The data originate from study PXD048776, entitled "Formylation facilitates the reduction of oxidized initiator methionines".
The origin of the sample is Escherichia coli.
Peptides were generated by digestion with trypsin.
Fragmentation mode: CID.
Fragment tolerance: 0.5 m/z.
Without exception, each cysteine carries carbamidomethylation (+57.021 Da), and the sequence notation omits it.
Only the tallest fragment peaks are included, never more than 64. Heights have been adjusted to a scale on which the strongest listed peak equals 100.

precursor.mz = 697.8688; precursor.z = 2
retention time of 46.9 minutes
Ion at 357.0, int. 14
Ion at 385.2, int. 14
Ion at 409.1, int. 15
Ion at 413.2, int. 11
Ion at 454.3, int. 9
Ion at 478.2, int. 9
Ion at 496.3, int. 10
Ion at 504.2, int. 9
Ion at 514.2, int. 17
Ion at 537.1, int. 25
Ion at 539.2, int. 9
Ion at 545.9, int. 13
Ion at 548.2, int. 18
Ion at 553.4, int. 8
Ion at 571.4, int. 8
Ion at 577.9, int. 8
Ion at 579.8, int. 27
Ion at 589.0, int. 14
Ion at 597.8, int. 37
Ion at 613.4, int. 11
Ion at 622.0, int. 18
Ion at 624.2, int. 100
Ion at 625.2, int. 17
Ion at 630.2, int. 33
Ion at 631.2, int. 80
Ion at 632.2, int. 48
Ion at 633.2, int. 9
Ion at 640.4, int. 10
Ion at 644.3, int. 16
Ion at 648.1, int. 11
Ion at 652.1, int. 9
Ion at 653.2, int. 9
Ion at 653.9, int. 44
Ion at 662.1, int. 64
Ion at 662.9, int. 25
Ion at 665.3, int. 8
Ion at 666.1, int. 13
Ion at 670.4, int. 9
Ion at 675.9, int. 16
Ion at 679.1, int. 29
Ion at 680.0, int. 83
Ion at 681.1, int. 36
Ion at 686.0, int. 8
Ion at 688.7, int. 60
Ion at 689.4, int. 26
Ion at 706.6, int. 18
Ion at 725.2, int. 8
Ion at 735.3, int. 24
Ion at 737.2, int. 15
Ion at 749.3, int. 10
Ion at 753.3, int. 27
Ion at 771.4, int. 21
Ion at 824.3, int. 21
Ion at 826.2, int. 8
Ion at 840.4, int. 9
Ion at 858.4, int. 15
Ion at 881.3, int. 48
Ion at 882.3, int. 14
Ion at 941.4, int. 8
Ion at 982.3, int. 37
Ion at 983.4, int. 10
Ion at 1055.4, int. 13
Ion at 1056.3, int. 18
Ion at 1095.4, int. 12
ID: TVVLTGSLSQM[Oxidation]SR
Est. probability: 99%
Mods: oxidation on M11
Molecular formula: C57H103N17O21S
Mass error: -0.3 ppm
Cleavages seen: 9 of 12
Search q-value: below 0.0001
Organism: Escherichia coli
Precursor neutral mass: 1393.723 Da
Residues whose order the peaks leave open: T1-V2, M11-R13
Peak labels:
m/z 385.2: a(4)
m/z 409.1: y(3)
m/z 413.2: b(4)
m/z 496.3: b(5)-H2O
m/z 514.2: b(5)
m/z 537.1: y(4)
m/z 548.2: y(10)^2
m/z 553.4: b(6)-H2O
m/z 571.4: b(6)
m/z 597.8: y(11)^2
m/z 624.2: y(5)
m/z 625.2: y(5) 13C
m/z 688.7: precursor-H2O^2
m/z 737.2: y(6)
m/z 753.3: b(8)-H2O
m/z 771.4: b(8)
m/z 824.3: y(7)
m/z 840.4: b(9)-H2O
m/z 858.4: b(9)
m/z 881.3: y(8)
m/z 882.3: y(8) 13C
m/z 982.3: y(9)
m/z 983.4: y(9) 13C
m/z 1095.4: y(10)